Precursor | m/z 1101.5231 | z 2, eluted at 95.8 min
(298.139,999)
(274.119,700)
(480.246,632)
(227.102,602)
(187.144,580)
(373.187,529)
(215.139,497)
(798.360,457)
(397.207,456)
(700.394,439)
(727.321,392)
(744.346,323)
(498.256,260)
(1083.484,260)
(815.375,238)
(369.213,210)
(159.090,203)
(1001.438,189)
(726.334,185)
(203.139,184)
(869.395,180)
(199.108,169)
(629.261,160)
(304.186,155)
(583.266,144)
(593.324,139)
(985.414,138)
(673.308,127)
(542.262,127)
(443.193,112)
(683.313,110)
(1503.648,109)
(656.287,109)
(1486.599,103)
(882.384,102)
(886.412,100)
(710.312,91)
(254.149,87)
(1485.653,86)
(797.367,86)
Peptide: SWVWNAAADVSEGEPEAVTLA - 99%
Elemental formula: C98H144N24O34; Calculated mass: 2201.0277 Da; Precursor mass error: +1.8 ppm; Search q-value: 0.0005; Source protein: RanBD1 domain-containing protein (SMACR_01879, A0A8S8ZYP0); Residues: 181-201; Protein's organism: Sordaria macrospora; Observed mass: 2201.032 Da; Termini: one end was not made by the enzyme; Order taken from the database: S1-W2, W4-N5, V10-E14, P15-V18, L20-A21
Fragment ions:
mz,ion
159.090,immonium W
187.144,internal TL-CO
199.108,internal EP-CO
203.139,y2
215.139,internal TL
227.102,internal EP
274.119,b2
298.139,internal PEA
304.186,y3
373.187,b3
397.207,internal PEAV
498.256,internal PEAVT
656.287,b5-NH3
673.308,b5
700.394,y7
726.334,b6-H2O
727.321,b6-NH3
744.346,b6
797.367,b7-H2O
798.360,b7-NH3
815.375,b7
869.395,b8-NH3
886.412,b8
1001.438,b9
1083.484,b10-NH3

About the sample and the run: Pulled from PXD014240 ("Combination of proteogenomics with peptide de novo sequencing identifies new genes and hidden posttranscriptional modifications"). Biological source: Sordaria macrospora. Recorded for this sample: strain: R19027 (wild type); genotype: wild type; genome: PRJNA391581; material: mycelium; time: 7 days; medium: BMM liquid medium; method: trypsin digestion, pH 8. The proteins had been digested by trypsin.